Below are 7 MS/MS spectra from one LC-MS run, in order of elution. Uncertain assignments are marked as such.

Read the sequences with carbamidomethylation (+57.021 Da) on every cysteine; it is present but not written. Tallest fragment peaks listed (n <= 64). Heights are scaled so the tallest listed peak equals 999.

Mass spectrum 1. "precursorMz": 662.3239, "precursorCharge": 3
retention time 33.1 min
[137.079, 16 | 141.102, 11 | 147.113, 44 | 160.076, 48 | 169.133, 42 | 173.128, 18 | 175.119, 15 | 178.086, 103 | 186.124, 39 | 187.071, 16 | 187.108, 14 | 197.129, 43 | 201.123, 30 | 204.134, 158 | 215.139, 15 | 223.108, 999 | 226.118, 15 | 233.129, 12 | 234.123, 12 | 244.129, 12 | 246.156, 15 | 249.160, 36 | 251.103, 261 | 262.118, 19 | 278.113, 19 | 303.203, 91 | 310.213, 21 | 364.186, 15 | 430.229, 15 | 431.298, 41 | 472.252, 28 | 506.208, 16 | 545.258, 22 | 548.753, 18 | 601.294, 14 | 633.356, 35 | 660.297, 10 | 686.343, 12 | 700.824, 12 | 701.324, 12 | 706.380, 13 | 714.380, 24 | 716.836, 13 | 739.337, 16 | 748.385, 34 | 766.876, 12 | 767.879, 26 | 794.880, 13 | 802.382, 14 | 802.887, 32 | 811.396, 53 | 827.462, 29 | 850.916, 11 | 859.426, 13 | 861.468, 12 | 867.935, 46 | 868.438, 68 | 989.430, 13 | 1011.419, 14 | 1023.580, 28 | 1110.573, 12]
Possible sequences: none found
Observed mass: 1983.950 Da

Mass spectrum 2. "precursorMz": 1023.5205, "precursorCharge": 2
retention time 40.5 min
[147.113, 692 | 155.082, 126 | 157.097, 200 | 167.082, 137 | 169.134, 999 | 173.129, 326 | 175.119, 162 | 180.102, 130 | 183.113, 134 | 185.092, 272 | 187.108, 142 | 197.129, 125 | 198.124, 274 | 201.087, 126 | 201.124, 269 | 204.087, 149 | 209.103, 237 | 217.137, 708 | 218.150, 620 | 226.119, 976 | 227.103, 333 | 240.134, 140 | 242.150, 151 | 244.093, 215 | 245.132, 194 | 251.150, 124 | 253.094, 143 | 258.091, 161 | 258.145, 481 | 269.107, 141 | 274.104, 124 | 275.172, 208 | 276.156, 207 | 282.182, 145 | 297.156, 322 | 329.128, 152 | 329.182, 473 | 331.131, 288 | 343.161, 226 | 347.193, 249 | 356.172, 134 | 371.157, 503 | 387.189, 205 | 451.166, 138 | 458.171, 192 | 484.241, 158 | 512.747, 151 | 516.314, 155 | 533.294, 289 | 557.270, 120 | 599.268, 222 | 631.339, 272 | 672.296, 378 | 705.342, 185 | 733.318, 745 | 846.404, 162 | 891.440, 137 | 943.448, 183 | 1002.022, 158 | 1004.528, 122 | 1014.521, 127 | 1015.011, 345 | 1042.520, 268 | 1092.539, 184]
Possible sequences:
- [Carbamyl]-DRIEDASLVLSVGDSVEAK: 75%
Observed mass: 2045.026 Da
Matched peaks:
[147.113, 692 y1 | 155.082, 126 ? | 157.097, 200 ? | 167.082, 137 ? | 169.134, 999 ? | 173.129, 326 ? | 175.119, 162 ? | 180.102, 130 ? | 183.113, 134 ? | 185.092, 272 ? | 187.108, 142 ? | 197.129, 125 ? | 198.124, 274 ? | 201.087, 126 ? | 201.124, 269 y2-NH3 | 204.087, 149 ? | 209.103, 237 ? | 217.137, 708 ? | 218.150, 620 y2 | 226.119, 976 ? | 227.103, 333 ? | 240.134, 140 ? | 242.150, 151 ? | 244.093, 215 ? | 245.132, 194 ? | 251.150, 124 ? | 253.094, 143 ? | 258.091, 161 ? | 258.145, 481 ? | 269.107, 141 ? | 274.104, 124 int(DAS) | 275.172, 208 ? | 276.156, 207 ? | 282.182, 145 ? | 297.156, 322 ? | 329.128, 152 ? | 329.182, 473 y3-H2O | 331.131, 288 ? | 343.161, 226 ? | 347.193, 249 y3 | 356.172, 134 ? | 371.157, 503 ? | 387.189, 205 int(DASL) | 451.166, 138 ? | 458.171, 192 ? | 484.241, 158 ? | 512.747, 151 ? | 516.314, 155 ? | 533.294, 289 y5 | 557.270, 120 b4 | 599.268, 222 ? | 631.339, 272 ? | 672.296, 378 b5 | 705.342, 185 y7 | 733.318, 745 ? | 846.404, 162 ? | 891.440, 137 y9 | 943.448, 183 b8 | 1002.022, 158 ? | 1004.528, 122 y10 | 1014.521, 127 p-H2O 2+ | 1015.011, 345 p-NH3 2+ | 1042.520, 268 b9 | 1092.539, 184 ?]

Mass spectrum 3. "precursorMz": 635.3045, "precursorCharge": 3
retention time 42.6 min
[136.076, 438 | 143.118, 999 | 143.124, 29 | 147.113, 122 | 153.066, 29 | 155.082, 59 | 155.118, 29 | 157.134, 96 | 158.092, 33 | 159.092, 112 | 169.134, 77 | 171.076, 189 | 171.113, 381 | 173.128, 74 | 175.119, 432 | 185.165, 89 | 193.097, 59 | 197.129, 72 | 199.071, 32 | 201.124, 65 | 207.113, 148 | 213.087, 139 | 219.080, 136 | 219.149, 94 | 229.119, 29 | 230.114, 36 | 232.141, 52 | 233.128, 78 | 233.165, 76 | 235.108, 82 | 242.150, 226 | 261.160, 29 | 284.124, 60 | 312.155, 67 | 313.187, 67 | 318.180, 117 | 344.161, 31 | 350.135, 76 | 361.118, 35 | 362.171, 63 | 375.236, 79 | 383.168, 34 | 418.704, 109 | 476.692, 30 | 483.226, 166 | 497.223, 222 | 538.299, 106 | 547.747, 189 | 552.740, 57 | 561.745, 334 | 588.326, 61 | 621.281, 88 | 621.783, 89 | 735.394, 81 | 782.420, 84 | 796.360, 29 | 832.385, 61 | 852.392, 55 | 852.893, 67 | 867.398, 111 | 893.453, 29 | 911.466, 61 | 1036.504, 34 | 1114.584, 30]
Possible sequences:
- GIAAVMPSVEEFPYTVR + a calcium ion in place of two protons (+37.947 Da) (site open): 90%
Source protein: Polyribonucleotide nucleotidyltransferase (pnp, A0ABR9Z6Z0)
Observed mass: 1902.892 Da
Matched peaks:
[136.076, 438 Y immonium | 143.118, 999 a2 | 143.124, 29 ? | 147.113, 122 ? | 153.066, 29 ? | 155.082, 59 ? | 155.118, 29 ? | 157.134, 96 ? | 158.092, 33 y1-NH3 | 159.092, 112 ? | 169.134, 77 ? | 171.076, 189 ? | 171.113, 381 b2 | 173.128, 74 int(TV-CO) | 175.119, 432 y1 | 185.165, 89 ? | 193.097, 59 ? | 197.129, 72 ? | 199.071, 32 ? | 201.124, 65 int(TV) | 207.113, 148 ? | 213.087, 139 ? | 219.080, 136 ? | 219.149, 94 ? | 229.119, 29 ? | 230.114, 36 ? | 232.141, 52 ? | 233.128, 78 ? | 233.165, 76 ? | 235.108, 82 ? | 242.150, 226 b3 | 261.160, 29 ? | 284.124, 60 ? | 312.155, 67 ? | 313.187, 67 b4 | 318.180, 117 y5 2+ | 344.161, 31 int(PYT-H2O) | 350.135, 76 ? | 361.118, 35 ? | 362.171, 63 int(PYT) | 375.236, 79 y3 | 383.168, 34 ? | 418.704, 109 ? | 476.692, 30 ? | 483.226, 166 ? | 497.223, 222 ? | 538.299, 106 y4 | 547.747, 189 ? | 552.740, 57 ? | 561.745, 334 ? | 588.326, 61 ? | 621.281, 88 ? | 621.783, 89 ? | 735.394, 81 ? | 782.420, 84 y6 | 796.360, 29 y13 2+ | 832.385, 61 ? | 852.392, 55 ? | 852.893, 67 ? | 867.398, 111 y15 2+ | 893.453, 29 y7-H2O | 911.466, 61 y7 | 1036.504, 34 ? | 1114.584, 30 ?]

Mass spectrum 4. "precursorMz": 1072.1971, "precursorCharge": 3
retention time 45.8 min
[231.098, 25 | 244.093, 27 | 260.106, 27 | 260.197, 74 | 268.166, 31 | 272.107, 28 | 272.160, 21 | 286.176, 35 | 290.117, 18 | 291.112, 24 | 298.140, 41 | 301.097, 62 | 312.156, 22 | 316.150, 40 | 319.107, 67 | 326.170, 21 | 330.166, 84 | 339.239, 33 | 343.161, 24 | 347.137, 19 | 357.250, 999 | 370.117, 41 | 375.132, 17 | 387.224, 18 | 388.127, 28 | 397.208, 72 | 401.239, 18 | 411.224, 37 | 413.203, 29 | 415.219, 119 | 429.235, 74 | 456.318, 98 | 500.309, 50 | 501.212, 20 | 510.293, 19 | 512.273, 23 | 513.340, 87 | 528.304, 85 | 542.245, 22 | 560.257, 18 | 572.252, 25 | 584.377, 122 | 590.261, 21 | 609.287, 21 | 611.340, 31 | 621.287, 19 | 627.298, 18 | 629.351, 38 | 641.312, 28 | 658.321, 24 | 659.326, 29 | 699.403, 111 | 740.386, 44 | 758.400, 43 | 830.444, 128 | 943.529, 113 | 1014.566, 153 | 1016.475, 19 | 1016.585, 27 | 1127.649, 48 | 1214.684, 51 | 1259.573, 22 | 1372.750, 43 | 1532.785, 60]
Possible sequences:
- VVSEITESNGSSSM[Oxidation]ASVCGTSLALMDAGVPIK via the M+1 peak: 85%
Bonds covered: 18 of 31
Source protein: Polyribonucleotide nucleotidyltransferase (pnp, A0ABR9Z6Z0)
Observed mass: 3213.569 Da (M+1 peak)
Residues the ladder does not order: V1-S3, S8-V17, G19-T20, I31-K32
Matched peaks:
[231.098, 25 int(TE) | 244.093, 27 int(DAG) | 260.106, 27 int(VC) | 260.197, 74 y2 | 268.166, 31 b3-H2O | 272.107, 28 ? | 272.160, 21 int(SLA) | 286.176, 35 b3 | 290.117, 18 ? | 291.112, 24 ? | 298.140, 41 int(VSE-H2O) | 301.097, 62 int(CGT-H2O) | 312.156, 22 int(SEI-H2O) | 316.150, 40 int(VSE) | 319.107, 67 int(CGT) | 326.170, 21 ? | 330.166, 84 int(SEI) | 339.239, 33 y3-H2O | 343.161, 24 int(DAGV) | 347.137, 19 int(SVC) | 357.250, 999 y3 | 370.117, 41 ? | 375.132, 17 int(MDAG) | 387.224, 18 a4 | 388.127, 28 ? | 397.208, 72 b4-H2O | 401.239, 18 ? | 411.224, 37 ? | 413.203, 29 ? | 415.219, 119 b4 | 429.235, 74 int(VSEI) | 456.318, 98 y4 | 500.309, 50 a5 | 501.212, 20 ? | 510.293, 19 b5-H2O | 512.273, 23 ? | 513.340, 87 y5 | 528.304, 85 b5 | 542.245, 22 ? | 560.257, 18 ? | 572.252, 25 ? | 584.377, 122 y6 | 590.261, 21 ? | 609.287, 21 ? | 611.340, 31 b6-H2O | 621.287, 19 ? | 627.298, 18 ? | 629.351, 38 b6 | 641.312, 28 ? | 658.321, 24 ? | 659.326, 29 ? | 699.403, 111 y7 | 740.386, 44 b7-H2O | 758.400, 43 b7 | 830.444, 128 y8 | 943.529, 113 y9 | 1014.566, 153 y10 | 1016.475, 19 ? | 1016.585, 27 ? | 1127.649, 48 y11 | 1214.684, 51 y12 | 1259.573, 22 b13-H2O | 1372.750, 43 y14 | 1532.785, 60 y15]

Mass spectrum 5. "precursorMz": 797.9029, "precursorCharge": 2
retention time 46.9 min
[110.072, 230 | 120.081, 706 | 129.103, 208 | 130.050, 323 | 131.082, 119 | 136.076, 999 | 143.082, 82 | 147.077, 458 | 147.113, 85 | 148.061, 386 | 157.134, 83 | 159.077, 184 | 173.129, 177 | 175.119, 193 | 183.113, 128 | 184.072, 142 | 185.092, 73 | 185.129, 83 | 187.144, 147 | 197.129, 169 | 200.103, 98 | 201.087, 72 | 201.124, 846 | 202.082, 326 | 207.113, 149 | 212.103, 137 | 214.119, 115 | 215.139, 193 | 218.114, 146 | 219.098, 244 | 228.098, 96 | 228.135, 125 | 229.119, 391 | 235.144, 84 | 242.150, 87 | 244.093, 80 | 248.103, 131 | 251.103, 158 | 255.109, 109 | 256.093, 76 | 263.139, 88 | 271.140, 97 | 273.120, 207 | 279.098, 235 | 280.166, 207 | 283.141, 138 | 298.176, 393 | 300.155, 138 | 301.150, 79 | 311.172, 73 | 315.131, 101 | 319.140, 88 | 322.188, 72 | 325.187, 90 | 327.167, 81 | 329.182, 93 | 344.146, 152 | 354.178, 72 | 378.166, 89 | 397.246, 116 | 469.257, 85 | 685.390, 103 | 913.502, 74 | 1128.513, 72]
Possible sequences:
- ITTVQAAIDYVNSAQ[Deamidated]: 45%
- ITTVQAAIDYVN[Deamidated]SAQ: 40%
Source protein: Acyl carrier protein (acpV, Q4VK22)
Observed mass: 1593.791 Da
Matched peaks for the leading candidate:
[110.072, 230 ? | 120.081, 706 ? | 129.103, 208 ? | 130.050, 323 y1-H2O | 131.082, 119 ? | 136.076, 999 Y immonium | 143.082, 82 ? | 147.077, 458 ? | 147.113, 85 ? | 148.061, 386 y1 | 157.134, 83 ? | 159.077, 184 ? | 173.129, 177 ? | 175.119, 193 ? | 183.113, 128 ? | 184.072, 142 ? | 185.092, 73 ? | 185.129, 83 ? | 187.144, 147 a2 | 197.129, 169 b2-H2O | 200.103, 98 ? | 201.087, 72 y2-H2O | 201.124, 846 ? | 202.082, 326 ? | 207.113, 149 ? | 212.103, 137 ? | 214.119, 115 ? | 215.139, 193 b2 | 218.114, 146 ? | 219.098, 244 y2 | 228.098, 96 ? | 228.135, 125 ? | 229.119, 391 ? | 235.144, 84 ? | 242.150, 87 ? | 244.093, 80 ? | 248.103, 131 ? | 251.103, 158 ? | 255.109, 109 int(NSA-H2O) | 256.093, 76 ? | 263.139, 88 ? | 271.140, 97 int(QAA) | 273.120, 207 int(NSA) | 279.098, 235 ? | 280.166, 207 ? | 283.141, 138 int(VNS-H2O) | 298.176, 393 b3-H2O | 300.155, 138 int(AID) | 301.150, 79 int(VNS) | 311.172, 73 int(TVQ-H2O) | 315.131, 101 ? | 319.140, 88 ? | 322.188, 72 ? | 325.187, 90 ? | 327.167, 81 ? | 329.182, 93 int(TVQ) | 344.146, 152 ? | 354.178, 72 ? | 378.166, 89 int(DYV) | 397.246, 116 b4-H2O | 469.257, 85 ? | 685.390, 103 b7 | 913.502, 74 b9 | 1128.513, 72 ?]

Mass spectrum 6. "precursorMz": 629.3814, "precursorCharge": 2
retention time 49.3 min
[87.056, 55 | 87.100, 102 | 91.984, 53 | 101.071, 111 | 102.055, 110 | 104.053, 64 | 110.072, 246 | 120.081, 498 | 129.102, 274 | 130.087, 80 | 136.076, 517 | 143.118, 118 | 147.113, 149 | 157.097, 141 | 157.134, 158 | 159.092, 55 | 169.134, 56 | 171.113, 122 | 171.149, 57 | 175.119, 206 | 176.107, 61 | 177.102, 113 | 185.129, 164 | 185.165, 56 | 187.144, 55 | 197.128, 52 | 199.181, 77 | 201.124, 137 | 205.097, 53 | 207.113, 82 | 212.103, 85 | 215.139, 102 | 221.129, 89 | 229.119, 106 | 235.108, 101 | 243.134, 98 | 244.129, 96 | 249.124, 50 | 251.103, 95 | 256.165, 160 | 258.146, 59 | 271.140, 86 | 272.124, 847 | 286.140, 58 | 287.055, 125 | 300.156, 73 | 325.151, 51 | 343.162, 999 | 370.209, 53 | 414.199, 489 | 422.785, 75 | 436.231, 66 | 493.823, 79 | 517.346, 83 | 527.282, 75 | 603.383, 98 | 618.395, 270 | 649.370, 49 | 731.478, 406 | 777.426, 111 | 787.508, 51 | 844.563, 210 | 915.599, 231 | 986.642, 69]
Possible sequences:
- [Carbamyl]-DLAAILTTLRK: 70%
Observed mass: 1256.748 Da
Matched peaks:
[87.056, 55 ? | 87.100, 102 ? | 91.984, 53 ? | 101.071, 111 ? | 102.055, 110 ? | 104.053, 64 ? | 110.072, 246 ? | 120.081, 498 ? | 129.102, 274 y1-H2O | 130.087, 80 y1-NH3 | 136.076, 517 ? | 143.118, 118 ? | 147.113, 149 y1 | 157.097, 141 ? | 157.134, 158 int(LA-CO) | 159.092, 55 ? | 169.134, 56 ? | 171.113, 122 ? | 171.149, 57 ? | 175.119, 206 ? | 176.107, 61 ? | 177.102, 113 ? | 185.129, 164 int(LA) | 185.165, 56 ? | 187.144, 55 int(LT-CO) | 197.128, 52 int(LT-H2O) | 199.181, 77 ? | 201.124, 137 ? | 205.097, 53 ? | 207.113, 82 ? | 212.103, 85 ? | 215.139, 102 int(LT) | 221.129, 89 ? | 229.119, 106 ? | 235.108, 101 ? | 243.134, 98 ? | 244.129, 96 a2 | 249.124, 50 ? | 251.103, 95 ? | 256.165, 160 int(LAA) | 258.146, 59 ? | 271.140, 86 ? | 272.124, 847 b2 | 286.140, 58 ? | 287.055, 125 ? | 300.156, 73 ? | 325.151, 51 b3-H2O | 343.162, 999 b3 | 370.209, 53 ? | 414.199, 489 b4 | 422.785, 75 y7 2+ | 436.231, 66 ? | 493.823, 79 y9 2+ | 517.346, 83 y4 | 527.282, 75 b5 | 603.383, 98 ? | 618.395, 270 y5 | 649.370, 49 ? | 731.478, 406 y6 | 777.426, 111 ? | 787.508, 51 ? | 844.563, 210 y7 | 915.599, 231 y8 | 986.642, 69 y9]

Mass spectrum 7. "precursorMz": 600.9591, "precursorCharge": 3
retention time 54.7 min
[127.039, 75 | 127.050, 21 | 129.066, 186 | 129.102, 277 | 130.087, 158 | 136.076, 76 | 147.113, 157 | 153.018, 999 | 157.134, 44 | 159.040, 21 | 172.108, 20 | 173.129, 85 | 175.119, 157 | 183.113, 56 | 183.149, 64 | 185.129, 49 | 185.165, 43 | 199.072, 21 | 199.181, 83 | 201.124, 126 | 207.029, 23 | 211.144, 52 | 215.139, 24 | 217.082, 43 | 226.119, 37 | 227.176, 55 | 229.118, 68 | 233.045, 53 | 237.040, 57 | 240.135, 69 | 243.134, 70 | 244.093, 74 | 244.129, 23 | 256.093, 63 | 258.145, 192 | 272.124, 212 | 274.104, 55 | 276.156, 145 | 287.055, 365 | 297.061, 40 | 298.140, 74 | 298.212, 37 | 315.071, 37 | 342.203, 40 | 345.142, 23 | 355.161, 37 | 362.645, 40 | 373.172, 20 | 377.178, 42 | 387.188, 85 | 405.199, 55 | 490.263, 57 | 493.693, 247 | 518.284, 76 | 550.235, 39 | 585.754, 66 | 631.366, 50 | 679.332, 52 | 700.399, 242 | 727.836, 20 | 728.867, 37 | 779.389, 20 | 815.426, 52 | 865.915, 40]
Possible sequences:
- AGDTVIEFDLALLEEK + a calcium ion in place of two protons (+37.947 Da) (site open): 90%
Source protein: PTS system glucose-specific EIIA component (crr, A0A191W2J5)
Observed mass: 1799.855 Da
Matched peaks:
[127.039, 75 ? | 127.050, 21 ? | 129.066, 186 b2 | 129.102, 277 y1-H2O | 130.087, 158 y1-NH3 | 136.076, 76 ? | 147.113, 157 y1 | 153.018, 999 ? | 157.134, 44 ? | 159.040, 21 ? | 172.108, 20 ? | 173.129, 85 ? | 175.119, 157 ? | 183.113, 56 ? | 183.149, 64 ? | 185.129, 49 ? | 185.165, 43 ? | 199.072, 21 ? | 199.181, 83 ? | 201.124, 126 ? | 207.029, 23 ? | 211.144, 52 ? | 215.139, 24 ? | 217.082, 43 ? | 226.119, 37 ? | 227.176, 55 ? | 229.118, 68 ? | 233.045, 53 ? | 237.040, 57 ? | 240.135, 69 ? | 243.134, 70 ? | 244.093, 74 b3 | 244.129, 23 ? | 256.093, 63 int(GDT-H2O) | 258.145, 192 y2-H2O | 272.124, 212 ? | 274.104, 55 int(GDT) | 276.156, 145 y2 | 287.055, 365 ? | 297.061, 40 ? | 298.140, 74 ? | 298.212, 37 int(LAL) | 315.071, 37 ? | 342.203, 40 int(VIE) | 345.142, 23 b4 | 355.161, 37 ? | 362.645, 40 ? | 373.172, 20 int(GDTV) | 377.178, 42 ? | 387.188, 85 y3-H2O | 405.199, 55 y3 | 490.263, 57 ? | 493.693, 247 ? | 518.284, 76 y4 | 550.235, 39 ? | 585.754, 66 ? | 631.366, 50 y5 | 679.332, 52 y11 2+ | 700.399, 242 ? | 727.836, 20 ? | 728.867, 37 y12 2+ | 779.389, 20 y13 2+ | 815.426, 52 ? | 865.915, 40 ?]

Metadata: Organism of origin: Vibrio anguillarum. Digestion enzyme: trypsin. These are HCD spectra acquired on Q Exactive.